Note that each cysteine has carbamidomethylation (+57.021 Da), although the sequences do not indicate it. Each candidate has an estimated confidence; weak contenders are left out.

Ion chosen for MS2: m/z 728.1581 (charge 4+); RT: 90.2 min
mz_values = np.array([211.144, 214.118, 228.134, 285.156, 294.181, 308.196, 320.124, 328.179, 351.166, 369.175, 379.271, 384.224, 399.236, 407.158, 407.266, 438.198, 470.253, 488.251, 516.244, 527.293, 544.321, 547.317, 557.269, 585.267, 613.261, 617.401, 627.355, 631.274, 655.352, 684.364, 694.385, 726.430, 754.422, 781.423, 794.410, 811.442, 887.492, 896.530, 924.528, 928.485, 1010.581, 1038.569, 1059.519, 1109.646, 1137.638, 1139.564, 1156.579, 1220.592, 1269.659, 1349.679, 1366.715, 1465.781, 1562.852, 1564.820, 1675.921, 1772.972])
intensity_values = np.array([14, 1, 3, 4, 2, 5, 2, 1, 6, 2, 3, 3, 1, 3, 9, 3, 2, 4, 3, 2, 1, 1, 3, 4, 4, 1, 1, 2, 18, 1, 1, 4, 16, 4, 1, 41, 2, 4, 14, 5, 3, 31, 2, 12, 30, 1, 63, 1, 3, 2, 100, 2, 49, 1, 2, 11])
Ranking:
1) RIEAGQVGINVPIPVPLPMFSFTGNKK (99%)
Formula: C134H217N35O35S | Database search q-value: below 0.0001 | Protein match: methylmalonate-semialdehyde dehydrogenase (CoA acylating) (SMACR_04851, A0A8S8ZY10) | Taxon: Sordaria macrospora | Measured neutral mass: 2908.603 Da | Residues whose order the peaks leave open: R1-E3, A4-G5, T23-K27
Ion assignments:
ion	m/z
y(12)	1366.72
y(10)	1156.58
y(14)	1562.85
b(8)	811.44
b(10)	1038.57
b(11)	1137.64
b(6)	655.35
b(7)	754.42
internal PI	211.14
b(9)	924.53
a(11)	1109.65
y(16)	1772.97
internal VPIP	407.27
internal PIP	308.20
y(8)	928.49
a(9)	896.53
internal GQV	285.16
y(7)	781.42
internal VGIN	384.22
y(11)	1269.66
internal QV	228.13
y(12)-NH3	1349.68
internal PVP	294.18
y(13)	1465.78
b(5)	527.29
y(15)	1675.92
y(9)	1059.52
b(3)	399.24
b(8)-NH3	794.41
internal NV	214.12
a(6)	627.36
y(10)-NH3	1139.56
b(6) 2+	328.18
y(5)	547.32
y(6)	694.39
internal PIPVPL	617.40

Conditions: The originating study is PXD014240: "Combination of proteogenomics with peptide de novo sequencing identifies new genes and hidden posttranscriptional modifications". Species of origin: Sordaria macrospora. The sample: strain: R19027 (wild type); genotype: wild type; genome: PRJNA391581; material: mycelium; time: 7 days; medium: BMM liquid medium; method: trypsin digestion, pH 8. The sample was digested using trypsin.